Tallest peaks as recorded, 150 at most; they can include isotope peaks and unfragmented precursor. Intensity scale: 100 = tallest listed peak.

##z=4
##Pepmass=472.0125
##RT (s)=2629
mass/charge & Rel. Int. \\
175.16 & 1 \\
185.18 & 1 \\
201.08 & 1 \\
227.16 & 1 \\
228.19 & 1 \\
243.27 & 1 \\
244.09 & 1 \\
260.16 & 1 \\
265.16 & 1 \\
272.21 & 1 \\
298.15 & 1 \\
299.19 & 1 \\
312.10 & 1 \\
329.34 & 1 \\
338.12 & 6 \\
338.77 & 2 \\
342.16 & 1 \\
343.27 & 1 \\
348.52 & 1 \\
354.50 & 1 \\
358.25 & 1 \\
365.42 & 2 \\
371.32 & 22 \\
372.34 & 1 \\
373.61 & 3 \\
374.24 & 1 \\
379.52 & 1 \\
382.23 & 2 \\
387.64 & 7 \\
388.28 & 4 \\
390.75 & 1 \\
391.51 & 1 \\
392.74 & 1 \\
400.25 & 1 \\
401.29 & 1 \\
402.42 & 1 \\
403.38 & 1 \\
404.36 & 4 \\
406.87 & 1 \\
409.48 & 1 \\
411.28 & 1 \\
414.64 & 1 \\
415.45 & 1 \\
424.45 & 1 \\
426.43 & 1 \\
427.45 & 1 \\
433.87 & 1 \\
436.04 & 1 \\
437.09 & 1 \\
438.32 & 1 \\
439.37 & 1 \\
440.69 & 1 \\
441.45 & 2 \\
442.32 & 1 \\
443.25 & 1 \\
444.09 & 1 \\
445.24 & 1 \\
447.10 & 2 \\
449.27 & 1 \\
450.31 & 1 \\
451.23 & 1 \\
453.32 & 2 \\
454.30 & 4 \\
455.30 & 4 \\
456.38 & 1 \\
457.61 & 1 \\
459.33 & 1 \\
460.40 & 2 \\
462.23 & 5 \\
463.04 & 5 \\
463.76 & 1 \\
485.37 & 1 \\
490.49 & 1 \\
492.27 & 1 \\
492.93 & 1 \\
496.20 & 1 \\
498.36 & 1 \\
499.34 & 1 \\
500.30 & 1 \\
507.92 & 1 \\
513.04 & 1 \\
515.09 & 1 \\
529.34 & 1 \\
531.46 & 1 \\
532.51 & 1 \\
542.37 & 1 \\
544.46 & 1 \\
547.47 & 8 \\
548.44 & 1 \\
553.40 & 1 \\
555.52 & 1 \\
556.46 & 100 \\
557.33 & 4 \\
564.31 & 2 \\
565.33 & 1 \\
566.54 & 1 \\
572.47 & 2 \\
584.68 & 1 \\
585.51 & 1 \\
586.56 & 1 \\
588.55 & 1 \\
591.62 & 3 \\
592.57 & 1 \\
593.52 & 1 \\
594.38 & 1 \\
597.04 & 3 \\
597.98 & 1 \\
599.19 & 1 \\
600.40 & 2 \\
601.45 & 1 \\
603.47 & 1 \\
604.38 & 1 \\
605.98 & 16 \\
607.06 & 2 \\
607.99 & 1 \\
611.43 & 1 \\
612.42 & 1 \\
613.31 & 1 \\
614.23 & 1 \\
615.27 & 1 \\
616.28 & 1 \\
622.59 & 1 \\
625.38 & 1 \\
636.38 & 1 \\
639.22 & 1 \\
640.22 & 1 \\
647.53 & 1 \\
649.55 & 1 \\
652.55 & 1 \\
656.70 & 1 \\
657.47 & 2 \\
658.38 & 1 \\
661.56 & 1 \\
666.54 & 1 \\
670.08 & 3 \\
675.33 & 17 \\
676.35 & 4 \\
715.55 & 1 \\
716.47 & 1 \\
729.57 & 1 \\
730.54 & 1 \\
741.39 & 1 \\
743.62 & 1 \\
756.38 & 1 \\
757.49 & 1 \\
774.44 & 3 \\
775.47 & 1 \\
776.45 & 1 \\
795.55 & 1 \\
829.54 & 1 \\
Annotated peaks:
ion	m/z
y9 2+	556.46
y9 3+	371.32
y10 2+	605.98
y10 3+	404.36
y11 2+	670.08
y11 3+	447.10
b7	675.33
b8	774.44
b8 2+	387.64
y10-H2O 2+	597.04
b7-H2O	657.47
b7-H2O iso1	658.38
b7 iso1	676.35
b8 iso1	775.47
Likeliest peptide: IGGATFQVPTEIRPDRK (confidence 99%)
Calculated monoisotopic mass: 1884.0217 Da; Precursor error: -0.5 ppm; Explained intensity: 56%; Backbone bonds with an ion: 3 of 16; Neutral mass: 1884.021 Da; Order not shown by the fragments: I1-F6, P9-K17

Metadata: Digestion was done with trypsin. Instrument and fragmentation method: LTQ Orbitrap Velos, CID. Fragment masses are of low resolution, good to about 0.5 m/z.